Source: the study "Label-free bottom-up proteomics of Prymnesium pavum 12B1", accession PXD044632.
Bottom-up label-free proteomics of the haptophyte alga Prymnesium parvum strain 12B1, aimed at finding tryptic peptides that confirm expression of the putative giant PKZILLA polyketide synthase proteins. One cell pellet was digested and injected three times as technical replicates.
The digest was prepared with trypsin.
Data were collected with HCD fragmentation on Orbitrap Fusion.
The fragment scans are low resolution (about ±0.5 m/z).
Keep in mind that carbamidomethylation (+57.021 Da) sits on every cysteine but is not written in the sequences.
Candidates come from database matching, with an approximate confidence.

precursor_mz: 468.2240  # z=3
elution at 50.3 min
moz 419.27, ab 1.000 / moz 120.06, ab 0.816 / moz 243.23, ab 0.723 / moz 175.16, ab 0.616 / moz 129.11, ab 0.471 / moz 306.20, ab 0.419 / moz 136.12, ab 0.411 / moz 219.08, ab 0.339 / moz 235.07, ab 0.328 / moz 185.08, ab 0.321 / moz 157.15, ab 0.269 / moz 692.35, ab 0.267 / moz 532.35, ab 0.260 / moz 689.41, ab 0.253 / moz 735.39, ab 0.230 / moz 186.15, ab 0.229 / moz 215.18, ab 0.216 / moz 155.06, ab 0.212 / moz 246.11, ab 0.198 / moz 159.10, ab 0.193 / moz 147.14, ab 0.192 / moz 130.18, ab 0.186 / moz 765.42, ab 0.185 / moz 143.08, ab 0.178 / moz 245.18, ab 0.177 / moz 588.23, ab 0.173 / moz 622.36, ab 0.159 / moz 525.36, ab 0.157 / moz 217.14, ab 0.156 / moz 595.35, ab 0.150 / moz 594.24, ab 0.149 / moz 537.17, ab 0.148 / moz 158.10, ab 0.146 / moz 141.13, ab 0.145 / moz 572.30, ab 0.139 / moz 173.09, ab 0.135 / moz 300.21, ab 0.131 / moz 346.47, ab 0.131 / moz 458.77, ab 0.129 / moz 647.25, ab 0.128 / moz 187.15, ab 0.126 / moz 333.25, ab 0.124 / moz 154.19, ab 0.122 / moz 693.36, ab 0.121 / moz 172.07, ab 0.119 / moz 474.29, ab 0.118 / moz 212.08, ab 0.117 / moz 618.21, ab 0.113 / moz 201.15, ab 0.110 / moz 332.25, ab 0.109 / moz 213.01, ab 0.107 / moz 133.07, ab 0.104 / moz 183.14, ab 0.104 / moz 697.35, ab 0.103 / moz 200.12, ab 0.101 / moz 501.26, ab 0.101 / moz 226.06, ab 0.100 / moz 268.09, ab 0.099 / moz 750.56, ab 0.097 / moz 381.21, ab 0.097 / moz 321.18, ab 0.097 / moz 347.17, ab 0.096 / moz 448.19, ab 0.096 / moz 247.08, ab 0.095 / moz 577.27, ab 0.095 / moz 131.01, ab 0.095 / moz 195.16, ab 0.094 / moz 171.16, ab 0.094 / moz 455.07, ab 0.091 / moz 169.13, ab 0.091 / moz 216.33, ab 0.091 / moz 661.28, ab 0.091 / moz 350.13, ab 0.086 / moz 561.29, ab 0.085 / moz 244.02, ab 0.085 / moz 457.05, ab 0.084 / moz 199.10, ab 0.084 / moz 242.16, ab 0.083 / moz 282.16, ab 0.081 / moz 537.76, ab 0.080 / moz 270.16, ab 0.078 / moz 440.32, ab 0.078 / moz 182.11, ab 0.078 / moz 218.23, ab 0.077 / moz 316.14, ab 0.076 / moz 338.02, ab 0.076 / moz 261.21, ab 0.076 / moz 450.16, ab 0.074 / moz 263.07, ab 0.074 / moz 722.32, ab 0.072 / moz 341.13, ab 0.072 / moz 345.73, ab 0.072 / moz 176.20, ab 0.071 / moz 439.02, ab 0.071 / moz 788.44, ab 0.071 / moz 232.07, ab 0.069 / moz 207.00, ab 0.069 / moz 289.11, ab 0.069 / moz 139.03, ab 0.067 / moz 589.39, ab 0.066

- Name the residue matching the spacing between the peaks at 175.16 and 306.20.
  Delta = 131.04; match: methionine (M) (residue mass 131.04).

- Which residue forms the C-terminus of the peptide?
  Arginine, written R.

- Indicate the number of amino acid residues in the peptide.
  Its length is 12 residues.

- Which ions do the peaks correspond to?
  419.27 y3
175.16 y1
306.20 y2
157.15 y1-18
532.35 y4
300.21 b3
321.18 b6^2+
169.13 b2-17
199.10 b4^2+
282.16 b3-18
289.11 y2-17

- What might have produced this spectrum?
  GKNPEDDDILMR
Match probability: 99%